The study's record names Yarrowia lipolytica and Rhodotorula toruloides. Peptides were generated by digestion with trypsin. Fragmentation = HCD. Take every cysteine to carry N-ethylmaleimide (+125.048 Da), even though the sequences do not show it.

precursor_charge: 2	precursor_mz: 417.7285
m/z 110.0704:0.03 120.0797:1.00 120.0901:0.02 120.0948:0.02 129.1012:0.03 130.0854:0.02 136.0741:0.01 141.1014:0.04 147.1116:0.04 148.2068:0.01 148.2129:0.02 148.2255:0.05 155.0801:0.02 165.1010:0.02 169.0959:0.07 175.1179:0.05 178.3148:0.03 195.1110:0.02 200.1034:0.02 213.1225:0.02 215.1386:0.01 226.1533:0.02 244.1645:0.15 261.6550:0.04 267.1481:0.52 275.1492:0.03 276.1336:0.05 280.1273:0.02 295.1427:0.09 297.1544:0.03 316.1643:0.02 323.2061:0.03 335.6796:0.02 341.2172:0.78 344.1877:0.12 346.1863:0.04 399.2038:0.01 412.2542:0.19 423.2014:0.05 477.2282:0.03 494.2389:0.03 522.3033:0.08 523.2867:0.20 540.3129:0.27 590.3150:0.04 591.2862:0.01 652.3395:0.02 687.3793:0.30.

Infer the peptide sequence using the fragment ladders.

For precursor m/z 417.7285 and charge 2+: neutral mass 833.442 Da.

y series, reading in from the C-terminus, initial value water plus a proton (19.018):
y1 147.1116: +128.0938 = K
y2 244.1645: +97.0529 = P
y3 341.2172: +97.0527 = P
y4 412.2542: +71.0370 = A
y5 540.3129: +128.0587 = Q
y6 687.3793: +147.0664 = F
From the final y ion to the whole peptide (MH+): 147.07 = F

Stepping through the b ions from the N-terminus, beginning from a proton (1.007):
b2 295.1427: +294.1354 = maybe F + F
b3 423.2014: +128.0587 = Q
b4 494.2389: +71.0375 = A
b5 591.2862: +97.0473 = P
Last b -> MH+ - H2O (whole peptide): 225.15 = a gap that fits K + P (order open)

matched_peptide = FFQAPPK; calculated_mass = 833.444 Da.

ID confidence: 99%
Peak identities:
147.1116: y1
244.1645: y2
341.2172: y3
412.2542: y4
540.3129: y5
687.3793: y6
295.1427: b2
423.2014: b3
494.2389: b4
591.2862: b5
129.1012: y1-H2O
130.0854: y1-NH3
226.1533: y2-H2O
323.2061: y3-H2O
523.2867: y5-NH3
335.6796: y6-NH3^2
267.1481: a2
141.1014: AP-CO internal
169.0959: AP internal
195.1110: PP internal
200.1034: QA internal
276.1336: FQ internal
297.1544: QAP internal
120.0797: immonium F